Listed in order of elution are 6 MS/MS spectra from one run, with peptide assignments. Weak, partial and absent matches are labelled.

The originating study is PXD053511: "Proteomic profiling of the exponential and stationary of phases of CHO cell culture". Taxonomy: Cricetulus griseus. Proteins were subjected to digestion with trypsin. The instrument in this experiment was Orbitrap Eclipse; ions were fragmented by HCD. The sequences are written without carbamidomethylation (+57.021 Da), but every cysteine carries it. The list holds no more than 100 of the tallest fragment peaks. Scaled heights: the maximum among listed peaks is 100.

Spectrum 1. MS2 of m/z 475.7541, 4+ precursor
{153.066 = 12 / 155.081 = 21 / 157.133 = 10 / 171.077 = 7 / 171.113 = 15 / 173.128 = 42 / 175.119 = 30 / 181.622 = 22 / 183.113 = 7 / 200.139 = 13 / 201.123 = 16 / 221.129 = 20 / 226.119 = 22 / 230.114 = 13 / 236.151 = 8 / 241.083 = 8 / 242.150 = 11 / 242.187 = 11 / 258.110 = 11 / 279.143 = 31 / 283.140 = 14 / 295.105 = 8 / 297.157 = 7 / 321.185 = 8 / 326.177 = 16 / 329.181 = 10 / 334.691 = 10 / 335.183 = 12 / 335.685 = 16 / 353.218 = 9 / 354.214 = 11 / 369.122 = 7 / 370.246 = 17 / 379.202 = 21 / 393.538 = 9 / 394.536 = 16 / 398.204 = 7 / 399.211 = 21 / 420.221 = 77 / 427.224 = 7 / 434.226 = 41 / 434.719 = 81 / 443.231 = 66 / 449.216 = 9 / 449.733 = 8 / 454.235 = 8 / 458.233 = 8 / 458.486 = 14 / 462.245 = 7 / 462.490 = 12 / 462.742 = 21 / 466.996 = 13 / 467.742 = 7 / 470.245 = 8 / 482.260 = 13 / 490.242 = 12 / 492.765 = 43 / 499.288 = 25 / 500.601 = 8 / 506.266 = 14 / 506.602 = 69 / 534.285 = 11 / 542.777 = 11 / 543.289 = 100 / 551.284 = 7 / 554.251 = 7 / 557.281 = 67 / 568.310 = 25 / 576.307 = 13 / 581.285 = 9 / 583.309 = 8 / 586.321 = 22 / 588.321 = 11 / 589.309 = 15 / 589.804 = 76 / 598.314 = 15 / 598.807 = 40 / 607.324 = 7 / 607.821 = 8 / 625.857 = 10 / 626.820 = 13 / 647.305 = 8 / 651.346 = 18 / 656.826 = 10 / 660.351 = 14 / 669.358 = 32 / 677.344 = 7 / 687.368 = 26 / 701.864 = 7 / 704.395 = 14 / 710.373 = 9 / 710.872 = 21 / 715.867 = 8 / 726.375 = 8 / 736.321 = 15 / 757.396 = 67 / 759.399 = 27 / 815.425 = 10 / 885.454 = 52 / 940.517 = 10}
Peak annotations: 175.119 -> y1 +R, 420.221 -> y4 +GST, 557.281 -> y5 +H, 279.143 -> y5++, 335.685 -> y6++ +L, 757.396 -> y7 +S, 379.202 -> y7++, 885.454 -> y8 +Q, 443.231 -> y8++, 492.765 -> y9++ +V, 543.289 -> y10++ +T, 607.324 -> y11++ +Q, 242.187 -> b2 +KL, 370.246 -> b3 +Q, 499.288 -> b4 +E, 586.321 -> b5 +S, 687.368 -> b6 +T, 815.425 -> b7 +Q, 434.226 -> y8-H2O++, 434.719 -> y8-NH3++, 534.285 -> y10-H2O++, 598.314 -> y11-H2O++, 598.807 -> y11-NH3++, 353.218 -> b3-NH3, 482.260 -> b4-NH3, 568.310 -> b5-H2O, 669.358 -> b6-H2O, 335.183 -> b6-H2O++, 399.211 -> b7-H2O++, 449.733 -> b8-H2O++, 173.128 -> int. TV-CO, 183.113 -> int. TV-H2O, 201.123 -> int. TV, 230.114 -> int. TQ, 242.150 -> int. LQ, 258.110 -> int. QE, 329.181 -> int. QTV, 607.821 -> y11++ iso1
Peptide call: KLQESTQTVQSLHGSTR [99%]
Share of listed intensity explained: 57%; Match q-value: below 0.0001

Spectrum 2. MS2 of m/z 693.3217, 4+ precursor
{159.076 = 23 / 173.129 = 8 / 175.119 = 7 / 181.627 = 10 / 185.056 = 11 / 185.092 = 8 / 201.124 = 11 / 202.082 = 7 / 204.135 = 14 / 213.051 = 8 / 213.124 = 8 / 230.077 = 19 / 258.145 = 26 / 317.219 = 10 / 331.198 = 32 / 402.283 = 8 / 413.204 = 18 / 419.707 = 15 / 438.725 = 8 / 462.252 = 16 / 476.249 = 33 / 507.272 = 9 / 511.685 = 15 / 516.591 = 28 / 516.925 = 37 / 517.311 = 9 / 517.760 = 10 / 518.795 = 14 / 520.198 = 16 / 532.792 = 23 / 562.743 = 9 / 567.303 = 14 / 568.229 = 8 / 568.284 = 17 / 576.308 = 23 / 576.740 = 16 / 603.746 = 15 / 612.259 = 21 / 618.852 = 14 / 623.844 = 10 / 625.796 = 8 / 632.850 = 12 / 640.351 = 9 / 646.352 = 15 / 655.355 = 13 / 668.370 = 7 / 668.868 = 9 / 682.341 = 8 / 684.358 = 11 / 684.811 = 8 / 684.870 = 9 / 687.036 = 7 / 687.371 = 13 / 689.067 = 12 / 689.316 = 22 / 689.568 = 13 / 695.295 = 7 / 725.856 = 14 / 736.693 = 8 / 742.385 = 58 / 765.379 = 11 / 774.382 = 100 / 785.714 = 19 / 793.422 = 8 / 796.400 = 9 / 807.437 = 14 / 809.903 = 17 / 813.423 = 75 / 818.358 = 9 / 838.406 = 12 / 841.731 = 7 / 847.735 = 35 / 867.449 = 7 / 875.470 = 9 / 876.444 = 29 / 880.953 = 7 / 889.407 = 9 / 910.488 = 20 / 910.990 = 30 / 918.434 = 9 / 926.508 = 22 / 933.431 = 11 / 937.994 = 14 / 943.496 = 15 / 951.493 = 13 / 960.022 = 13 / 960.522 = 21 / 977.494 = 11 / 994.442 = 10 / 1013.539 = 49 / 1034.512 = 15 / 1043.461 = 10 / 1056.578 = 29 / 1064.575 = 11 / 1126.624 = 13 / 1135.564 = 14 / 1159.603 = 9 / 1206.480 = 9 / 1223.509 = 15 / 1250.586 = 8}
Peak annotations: 402.283 -> y3 +RVK, 517.311 -> y4 +D, 646.352 -> y5 +E, 876.444 -> y7 +TE, 438.725 -> y7++, 977.494 -> y8 +T, 1034.512 -> y9 +G, 517.760 -> y9++, 1135.564 -> y10 +T, 568.284 -> y10++, 1250.586 -> y11 +D, 625.796 -> y11++, 682.341 -> y12++ +L, 725.856 -> y13++ +S, 774.382 -> y14++ +P, 516.591 -> y14+++, 809.903 -> y15++ +A, 736.693 -> y20+++, 785.714 -> y21+++ +F, 847.735 -> y23+++ +GE, 230.077 -> b2 +DN, 520.198 -> b9++, 576.740 -> b10++ +L, 1223.509 -> b11 +A, 612.259 -> b11++, 818.358 -> b15++, 765.379 -> y14-H2O++, 213.051 -> b2-NH3, 511.685 -> b9-NH3++, 568.229 -> b10-NH3++, 1206.480 -> b11-NH3, 603.746 -> b11-NH3++, 695.295 -> b13-H2O++, 202.082 -> a2, 689.067 -> p-NH3++++, 413.204 -> int. PSLD, 516.925 -> y14+++ iso1, 689.316 -> p-NH3++++ iso1, 689.568 -> p-NH3++++ iso2
Peptide call: DNGEFSHHDLAPSLDTGTTEEDRVK [99%]
Share of listed intensity explained: 41%; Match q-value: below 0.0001
Probable second peptide in the scan: SAVADKHELLSLASSNHLGK (3+, m/z 693.04): 159.076 -> b2, 204.135 -> y2, 258.145 -> b3, 317.219 -> y3, 655.355 -> y6, 742.385 -> y7, 813.423 -> y8, 838.406 -> b8, 926.508 -> y9, 951.493 -> b9, 1013.539 -> y10, 1064.575 -> b10, 1126.624 -> y11

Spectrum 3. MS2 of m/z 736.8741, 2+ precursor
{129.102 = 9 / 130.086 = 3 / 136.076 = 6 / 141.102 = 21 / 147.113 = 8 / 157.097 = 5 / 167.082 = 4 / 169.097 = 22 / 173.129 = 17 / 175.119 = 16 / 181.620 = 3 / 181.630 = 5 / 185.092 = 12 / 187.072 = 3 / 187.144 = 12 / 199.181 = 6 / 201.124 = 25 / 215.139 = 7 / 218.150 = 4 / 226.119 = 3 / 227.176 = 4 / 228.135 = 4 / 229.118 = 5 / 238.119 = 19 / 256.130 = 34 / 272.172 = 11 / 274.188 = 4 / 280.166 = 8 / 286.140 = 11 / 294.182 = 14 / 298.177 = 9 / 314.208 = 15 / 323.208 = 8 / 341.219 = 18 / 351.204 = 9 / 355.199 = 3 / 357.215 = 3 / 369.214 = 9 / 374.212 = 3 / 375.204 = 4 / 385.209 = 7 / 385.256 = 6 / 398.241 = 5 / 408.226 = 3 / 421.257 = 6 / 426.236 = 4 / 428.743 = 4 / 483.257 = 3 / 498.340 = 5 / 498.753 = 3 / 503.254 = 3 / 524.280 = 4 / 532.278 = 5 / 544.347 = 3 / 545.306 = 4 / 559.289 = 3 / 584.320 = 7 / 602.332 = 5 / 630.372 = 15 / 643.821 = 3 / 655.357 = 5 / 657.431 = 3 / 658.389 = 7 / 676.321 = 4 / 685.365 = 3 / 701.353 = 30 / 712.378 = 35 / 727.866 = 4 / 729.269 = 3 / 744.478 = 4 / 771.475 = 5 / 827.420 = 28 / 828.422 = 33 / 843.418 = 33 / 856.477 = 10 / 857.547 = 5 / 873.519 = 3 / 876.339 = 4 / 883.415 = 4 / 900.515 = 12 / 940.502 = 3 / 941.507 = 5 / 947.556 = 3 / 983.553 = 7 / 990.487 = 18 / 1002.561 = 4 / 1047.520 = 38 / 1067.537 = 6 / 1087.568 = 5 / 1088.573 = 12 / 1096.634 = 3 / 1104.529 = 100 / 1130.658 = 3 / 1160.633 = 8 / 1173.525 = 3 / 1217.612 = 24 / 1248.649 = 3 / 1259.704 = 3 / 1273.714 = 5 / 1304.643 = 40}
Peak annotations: 175.119 -> y1 +R, 272.172 -> y2 +P, 385.256 -> y3 +L, 498.340 -> y4 +L, 744.478 -> y6 +FV, 873.519 -> y7 +E, 1002.561 -> y8 +E, 729.269 -> b7, 876.339 -> b8 +F, 727.866 -> p-H2O++
Peptide call: [Gln->pyro-Glu]-QSGSQEEFVLLPR [90%]
Share of listed intensity explained: 6%; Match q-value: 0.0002
Probable second peptide in the scan: TVLIM[Oxidation]ELINNVAK (2+, m/z 737.42): 147.113 -> y1, 201.124 -> b2, 218.150 -> y2, 314.208 -> b3, 545.306 -> y5, 658.389 -> y6, 771.475 -> y7, 900.515 -> y8, 1160.633 -> y10, 1273.714 -> y11

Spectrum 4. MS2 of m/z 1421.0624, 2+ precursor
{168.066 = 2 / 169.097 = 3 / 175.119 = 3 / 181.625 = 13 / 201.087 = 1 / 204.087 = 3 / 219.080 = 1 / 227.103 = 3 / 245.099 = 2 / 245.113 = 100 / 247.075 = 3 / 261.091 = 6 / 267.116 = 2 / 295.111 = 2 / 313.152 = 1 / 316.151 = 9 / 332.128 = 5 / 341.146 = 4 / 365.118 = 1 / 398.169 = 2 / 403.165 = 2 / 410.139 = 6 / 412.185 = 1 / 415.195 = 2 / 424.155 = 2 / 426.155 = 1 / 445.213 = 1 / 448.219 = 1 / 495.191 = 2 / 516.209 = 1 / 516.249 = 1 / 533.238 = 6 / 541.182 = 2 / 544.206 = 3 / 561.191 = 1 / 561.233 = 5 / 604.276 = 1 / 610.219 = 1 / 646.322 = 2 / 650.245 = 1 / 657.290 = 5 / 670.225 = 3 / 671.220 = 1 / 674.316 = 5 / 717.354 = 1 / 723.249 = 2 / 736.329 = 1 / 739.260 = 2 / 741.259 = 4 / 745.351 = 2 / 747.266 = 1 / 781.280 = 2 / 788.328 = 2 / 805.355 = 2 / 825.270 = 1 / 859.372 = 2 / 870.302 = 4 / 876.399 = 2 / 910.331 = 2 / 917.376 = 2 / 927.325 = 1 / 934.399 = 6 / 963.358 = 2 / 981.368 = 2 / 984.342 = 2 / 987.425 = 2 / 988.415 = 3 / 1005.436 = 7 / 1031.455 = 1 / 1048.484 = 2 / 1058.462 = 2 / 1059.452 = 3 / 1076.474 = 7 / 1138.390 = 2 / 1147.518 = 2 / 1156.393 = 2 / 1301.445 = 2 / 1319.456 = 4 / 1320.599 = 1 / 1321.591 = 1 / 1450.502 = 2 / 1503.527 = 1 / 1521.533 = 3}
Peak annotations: 245.113 -> y2 +PE, 316.151 -> y3 +A, 247.075 -> b2 +DM, 410.139 -> b3 +Y, 541.182 -> b4 +M, 670.225 -> b5 +E, 741.259 -> b6 +A, 870.302 -> b7 +E, 927.325 -> b8 +G, 984.342 -> b9 +G, 1156.393 -> b11 +DG, 1319.456 -> b12 +Y, 1450.502 -> b13 +M, 1521.533 -> b14 +A, 227.103 -> y2-H2O, 1076.474 -> y10-H2O, 723.249 -> b6-H2O, 1138.390 -> b11-H2O, 1301.445 -> b12-H2O, 1503.527 -> b14-H2O, 219.080 -> a2, 169.097 -> int. AP, 201.087 -> int. EA, 261.091 -> int. ME, 267.116 -> int. MY-CO, 295.111 -> int. MY, 332.128 -> int. MEA, 341.146 -> int. PEN, 398.169 -> int. PENG, 403.165 -> int. MEAA, 412.185 -> int. APEN, 424.155 -> int. YME, 426.155 -> int. MYM, 445.213 -> int. LMEA, 448.219 -> int. NGYL, 495.191 -> int. YMEA, 561.233 -> int. PENGY, 674.316 -> int. PENGYL
Peptide call: DMYMEAEGGDGYMAPENGYLMEAAPE [99%]
Share of listed intensity explained: 66%; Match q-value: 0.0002

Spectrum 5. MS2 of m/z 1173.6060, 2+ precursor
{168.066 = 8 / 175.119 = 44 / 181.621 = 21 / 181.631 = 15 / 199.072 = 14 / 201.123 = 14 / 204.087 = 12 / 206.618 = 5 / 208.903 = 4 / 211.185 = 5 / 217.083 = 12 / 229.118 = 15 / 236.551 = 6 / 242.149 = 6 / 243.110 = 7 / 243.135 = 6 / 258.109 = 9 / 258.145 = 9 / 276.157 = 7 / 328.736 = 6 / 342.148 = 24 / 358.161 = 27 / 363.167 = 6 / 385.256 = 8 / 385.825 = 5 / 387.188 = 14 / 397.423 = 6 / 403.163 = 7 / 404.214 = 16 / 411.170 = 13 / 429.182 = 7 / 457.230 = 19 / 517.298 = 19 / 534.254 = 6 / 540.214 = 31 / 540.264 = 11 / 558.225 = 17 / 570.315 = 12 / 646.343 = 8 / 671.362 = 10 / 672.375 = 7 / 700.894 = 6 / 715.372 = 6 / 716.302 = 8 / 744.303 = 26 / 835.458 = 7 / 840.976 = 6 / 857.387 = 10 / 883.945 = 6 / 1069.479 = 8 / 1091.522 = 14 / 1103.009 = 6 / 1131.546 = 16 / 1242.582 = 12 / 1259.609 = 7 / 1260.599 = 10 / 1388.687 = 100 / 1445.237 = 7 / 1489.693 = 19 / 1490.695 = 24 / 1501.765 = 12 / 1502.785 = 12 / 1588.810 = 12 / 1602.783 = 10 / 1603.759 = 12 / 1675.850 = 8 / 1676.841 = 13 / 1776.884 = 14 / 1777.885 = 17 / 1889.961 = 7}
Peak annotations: 175.119 -> y1 +R, 534.254 -> y4 +TEE, 1091.522 -> y9, 1388.687 -> y12 +PSL, 1501.765 -> y13 +L, 1588.810 -> y14 +S, 1675.850 -> y15 +S, 1776.884 -> y16 +T, 1889.961 -> y17 +L, 229.118 -> b2 +DL, 358.161 -> b3 +E, 457.230 -> b4 +V, 570.315 -> b5 +L, 671.362 -> b6 +T, 201.123 -> a2, 1676.841 -> y15 iso1, 1777.885 -> y16 iso1
Peptide call: DLEVLTSSLPSLSLVEETEER [99%]
Share of listed intensity explained: 38%; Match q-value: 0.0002

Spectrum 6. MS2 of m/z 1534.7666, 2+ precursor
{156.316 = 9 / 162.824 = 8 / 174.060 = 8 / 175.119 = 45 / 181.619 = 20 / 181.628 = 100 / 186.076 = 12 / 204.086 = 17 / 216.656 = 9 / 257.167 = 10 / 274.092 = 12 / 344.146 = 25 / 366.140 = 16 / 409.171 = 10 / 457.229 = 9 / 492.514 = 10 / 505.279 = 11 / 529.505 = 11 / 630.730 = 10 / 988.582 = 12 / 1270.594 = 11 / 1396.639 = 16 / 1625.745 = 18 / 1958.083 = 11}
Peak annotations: 505.279 -> y4, 1396.639 -> y12, 1625.745 -> y14 +TQ, 344.146 -> b3 +DDL, 457.229 -> b4 +L
Peptide call: DDLLQTTSFPVLLTQGLESNDFEMLNK [60%]